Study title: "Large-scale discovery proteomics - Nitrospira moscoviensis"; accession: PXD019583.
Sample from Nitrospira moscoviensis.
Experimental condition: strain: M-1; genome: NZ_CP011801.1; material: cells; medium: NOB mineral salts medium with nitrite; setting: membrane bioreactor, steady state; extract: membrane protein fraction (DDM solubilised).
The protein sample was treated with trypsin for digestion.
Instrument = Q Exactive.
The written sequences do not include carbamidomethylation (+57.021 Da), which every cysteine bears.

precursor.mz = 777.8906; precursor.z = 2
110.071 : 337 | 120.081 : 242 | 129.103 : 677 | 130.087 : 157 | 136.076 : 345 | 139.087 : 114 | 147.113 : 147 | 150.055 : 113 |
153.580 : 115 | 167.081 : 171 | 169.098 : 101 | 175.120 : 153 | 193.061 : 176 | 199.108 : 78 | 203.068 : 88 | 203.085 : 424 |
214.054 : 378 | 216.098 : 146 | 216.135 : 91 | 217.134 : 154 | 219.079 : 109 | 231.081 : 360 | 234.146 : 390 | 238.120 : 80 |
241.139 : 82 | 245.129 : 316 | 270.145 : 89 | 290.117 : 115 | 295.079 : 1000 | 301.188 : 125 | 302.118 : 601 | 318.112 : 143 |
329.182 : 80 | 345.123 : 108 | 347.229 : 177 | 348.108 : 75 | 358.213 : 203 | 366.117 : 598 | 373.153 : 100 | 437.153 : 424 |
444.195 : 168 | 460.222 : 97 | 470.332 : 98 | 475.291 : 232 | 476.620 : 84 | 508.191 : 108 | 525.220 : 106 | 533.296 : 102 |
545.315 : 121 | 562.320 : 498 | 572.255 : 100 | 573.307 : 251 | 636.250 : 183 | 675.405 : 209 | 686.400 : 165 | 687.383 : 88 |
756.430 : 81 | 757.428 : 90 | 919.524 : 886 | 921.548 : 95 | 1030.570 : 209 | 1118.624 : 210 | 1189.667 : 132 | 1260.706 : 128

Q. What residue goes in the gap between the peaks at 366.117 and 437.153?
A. The separation is 71.036, consistent with alanine (A) at residue mass 71.037.

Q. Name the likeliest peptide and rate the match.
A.
  M(ox)M(ox)AAAQPFISGAISK (confident)

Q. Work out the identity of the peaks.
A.
m/z 147.113: y1 +K
m/z 234.146: y2 +S
m/z 347.229: y3 +I
m/z 475.291: y5 +GA
m/z 562.320: y6 +S
m/z 675.405: y7 +I
m/z 919.524: y9 +PF
m/z 1118.624: y11 +AQ
m/z 1189.667: y12 +A
m/z 1260.706: y13 +A
m/z 295.079: b2 +M(ox)M(ox)
m/z 366.117: b3 +A
m/z 437.153: b4 +A
m/z 508.191: b5 +A
m/z 636.250: b6 +Q
m/z 129.103: y1-H2O
m/z 130.087: y1-NH3
m/z 216.135: y2-H2O
m/z 231.081: b2-CH4SO
m/z 302.118: b3-CH4SO
m/z 348.108: b3-H2O
m/z 373.153: b4-CH4SO
m/z 444.195: b5-CH4SO
m/z 572.255: b6-CH4SO
m/z 216.098: internal-SGA
m/z 217.134: internal-PF-CO
m/z 219.079: internal-M(ox)A
m/z 245.129: internal-PF
m/z 290.117: internal-M(ox)AA
m/z 329.182: internal-ISGA
m/z 358.213: internal-PFI
m/z 573.307: internal-PFISGA
m/z 120.081: imm F

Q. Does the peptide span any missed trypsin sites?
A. No missed sites.